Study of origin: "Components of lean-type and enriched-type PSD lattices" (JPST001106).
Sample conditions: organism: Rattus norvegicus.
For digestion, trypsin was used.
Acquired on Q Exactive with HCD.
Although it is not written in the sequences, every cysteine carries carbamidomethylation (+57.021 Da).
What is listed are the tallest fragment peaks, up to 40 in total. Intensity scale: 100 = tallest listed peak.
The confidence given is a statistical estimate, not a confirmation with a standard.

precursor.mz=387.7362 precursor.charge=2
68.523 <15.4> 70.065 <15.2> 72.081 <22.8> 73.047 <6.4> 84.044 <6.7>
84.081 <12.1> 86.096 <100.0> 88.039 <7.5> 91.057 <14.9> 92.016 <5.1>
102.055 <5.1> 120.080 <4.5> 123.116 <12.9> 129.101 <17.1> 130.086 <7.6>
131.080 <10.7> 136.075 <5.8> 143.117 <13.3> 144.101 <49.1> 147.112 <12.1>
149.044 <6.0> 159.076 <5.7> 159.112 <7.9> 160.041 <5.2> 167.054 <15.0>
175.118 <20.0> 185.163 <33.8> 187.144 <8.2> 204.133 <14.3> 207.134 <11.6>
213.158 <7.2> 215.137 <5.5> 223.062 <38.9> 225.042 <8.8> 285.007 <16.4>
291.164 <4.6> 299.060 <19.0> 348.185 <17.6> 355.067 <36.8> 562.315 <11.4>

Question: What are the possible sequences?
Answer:
- LVTIGSGK, probability 99%

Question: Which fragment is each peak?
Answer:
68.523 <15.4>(?) 70.065 <15.2>(?) 72.081 <22.8>(Imm-V) 73.047 <6.4>(?) 84.044 <6.7>(?)
84.081 <12.1>(Imm-K-NH3) 86.096 <100.0>(Imm-L/I) 88.039 <7.5>(?) 91.057 <14.9>(?) 92.016 <5.1>(?)
102.055 <5.1>(?) 120.080 <4.5>(?) 123.116 <12.9>(?) 129.101 <17.1>(y1-H2O) 130.086 <7.6>(y1-NH3)
131.080 <10.7>(?) 136.075 <5.8>(?) 143.117 <13.3>(?) 144.101 <49.1>(?) 147.112 <12.1>(y1)
149.044 <6.0>(?) 159.076 <5.7>(?) 159.112 <7.9>(?) 160.041 <5.2>(?) 167.054 <15.0>(?)
175.118 <20.0>(?) 185.163 <33.8>(a2) 187.144 <8.2>(?) 204.133 <14.3>(y2) 207.134 <11.6>(?)
213.158 <7.2>(b2) 215.137 <5.5>(?) 223.062 <38.9>(?) 225.042 <8.8>(?) 285.007 <16.4>(?)
291.164 <4.6>(y3) 299.060 <19.0>(?) 348.185 <17.6>(y4) 355.067 <36.8>(?) 562.315 <11.4>(y6)

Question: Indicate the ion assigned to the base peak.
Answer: The peak at m/z 86.096 belongs to Imm-L/I, i.e. the immonium ion of leucine or isoleucine.